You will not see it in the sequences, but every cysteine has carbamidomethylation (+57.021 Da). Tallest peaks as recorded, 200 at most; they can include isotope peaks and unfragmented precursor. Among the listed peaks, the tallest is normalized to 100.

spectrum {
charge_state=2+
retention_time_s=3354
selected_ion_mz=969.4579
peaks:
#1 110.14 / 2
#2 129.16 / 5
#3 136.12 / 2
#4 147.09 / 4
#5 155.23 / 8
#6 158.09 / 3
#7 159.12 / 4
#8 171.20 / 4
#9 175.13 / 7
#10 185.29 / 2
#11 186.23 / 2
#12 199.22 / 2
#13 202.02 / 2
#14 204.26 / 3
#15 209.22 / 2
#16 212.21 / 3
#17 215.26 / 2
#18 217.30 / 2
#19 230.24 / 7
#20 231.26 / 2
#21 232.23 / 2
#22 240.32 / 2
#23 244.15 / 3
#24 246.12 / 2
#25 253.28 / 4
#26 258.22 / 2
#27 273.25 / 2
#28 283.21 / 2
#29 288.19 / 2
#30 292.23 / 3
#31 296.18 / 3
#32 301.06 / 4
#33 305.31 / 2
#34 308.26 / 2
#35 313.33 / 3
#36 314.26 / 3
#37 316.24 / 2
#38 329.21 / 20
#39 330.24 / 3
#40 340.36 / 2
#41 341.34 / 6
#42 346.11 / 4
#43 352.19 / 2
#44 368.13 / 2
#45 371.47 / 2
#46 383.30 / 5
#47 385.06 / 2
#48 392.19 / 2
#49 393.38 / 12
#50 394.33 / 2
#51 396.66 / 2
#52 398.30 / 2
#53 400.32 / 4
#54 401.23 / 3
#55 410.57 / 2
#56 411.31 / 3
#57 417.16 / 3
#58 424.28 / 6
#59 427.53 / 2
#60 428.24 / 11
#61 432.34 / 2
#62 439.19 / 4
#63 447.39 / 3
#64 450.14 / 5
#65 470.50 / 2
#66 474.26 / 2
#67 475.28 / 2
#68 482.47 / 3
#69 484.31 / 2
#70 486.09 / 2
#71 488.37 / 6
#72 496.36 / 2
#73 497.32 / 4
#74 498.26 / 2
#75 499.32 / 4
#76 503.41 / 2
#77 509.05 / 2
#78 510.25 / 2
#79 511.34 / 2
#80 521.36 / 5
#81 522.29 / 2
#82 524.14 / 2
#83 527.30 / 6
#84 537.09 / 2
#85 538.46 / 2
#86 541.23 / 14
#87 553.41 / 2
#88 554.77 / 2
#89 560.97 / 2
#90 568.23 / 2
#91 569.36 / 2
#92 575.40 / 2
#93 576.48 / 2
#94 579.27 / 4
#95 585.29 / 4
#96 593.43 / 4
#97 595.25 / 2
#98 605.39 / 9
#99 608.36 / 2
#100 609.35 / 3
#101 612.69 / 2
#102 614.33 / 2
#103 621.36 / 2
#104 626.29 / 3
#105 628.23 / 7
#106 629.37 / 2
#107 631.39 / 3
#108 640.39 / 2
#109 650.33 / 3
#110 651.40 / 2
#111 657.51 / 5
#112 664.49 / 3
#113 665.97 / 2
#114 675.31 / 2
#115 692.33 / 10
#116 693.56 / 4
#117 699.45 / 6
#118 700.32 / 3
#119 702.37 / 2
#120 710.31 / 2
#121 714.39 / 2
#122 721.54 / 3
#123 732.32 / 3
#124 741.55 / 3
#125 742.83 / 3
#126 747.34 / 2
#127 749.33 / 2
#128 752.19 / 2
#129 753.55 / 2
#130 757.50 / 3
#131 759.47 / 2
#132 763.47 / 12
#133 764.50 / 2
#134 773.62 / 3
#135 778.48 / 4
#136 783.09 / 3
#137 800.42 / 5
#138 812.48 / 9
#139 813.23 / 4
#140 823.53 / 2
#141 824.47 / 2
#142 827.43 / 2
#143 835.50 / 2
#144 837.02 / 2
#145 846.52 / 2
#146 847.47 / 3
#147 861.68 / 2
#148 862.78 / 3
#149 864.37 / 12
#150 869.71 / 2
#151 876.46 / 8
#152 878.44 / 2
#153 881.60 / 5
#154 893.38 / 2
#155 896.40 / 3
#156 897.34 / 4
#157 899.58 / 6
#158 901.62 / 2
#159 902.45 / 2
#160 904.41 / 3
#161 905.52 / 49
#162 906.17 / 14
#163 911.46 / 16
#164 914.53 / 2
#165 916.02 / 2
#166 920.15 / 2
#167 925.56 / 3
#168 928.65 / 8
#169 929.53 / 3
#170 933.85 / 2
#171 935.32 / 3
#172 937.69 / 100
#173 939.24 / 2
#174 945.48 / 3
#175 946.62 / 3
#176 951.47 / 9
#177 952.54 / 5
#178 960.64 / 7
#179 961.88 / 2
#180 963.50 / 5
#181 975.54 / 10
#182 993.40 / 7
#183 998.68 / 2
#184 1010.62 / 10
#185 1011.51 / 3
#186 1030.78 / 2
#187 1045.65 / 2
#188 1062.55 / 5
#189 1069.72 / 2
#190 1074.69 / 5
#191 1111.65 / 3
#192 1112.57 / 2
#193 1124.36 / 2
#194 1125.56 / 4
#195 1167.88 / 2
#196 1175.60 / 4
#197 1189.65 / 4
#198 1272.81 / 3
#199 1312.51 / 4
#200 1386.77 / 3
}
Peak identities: nothing assigned
Possible sequences: unknown
Precursor neutral mass: 1936.901 Da

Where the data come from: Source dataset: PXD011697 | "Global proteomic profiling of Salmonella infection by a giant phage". Source organism: Salmonella phage SPN3US. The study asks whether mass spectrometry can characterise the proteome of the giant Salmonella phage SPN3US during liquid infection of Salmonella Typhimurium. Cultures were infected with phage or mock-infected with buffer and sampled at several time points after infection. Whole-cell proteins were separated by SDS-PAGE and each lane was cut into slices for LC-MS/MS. The sample: material: cells; medium: M9CA medium with glucose. The protease here was trypsin. Spectra were acquired on Orbitrap Fusion Lumos. Fragment tolerance: 0.5 m/z.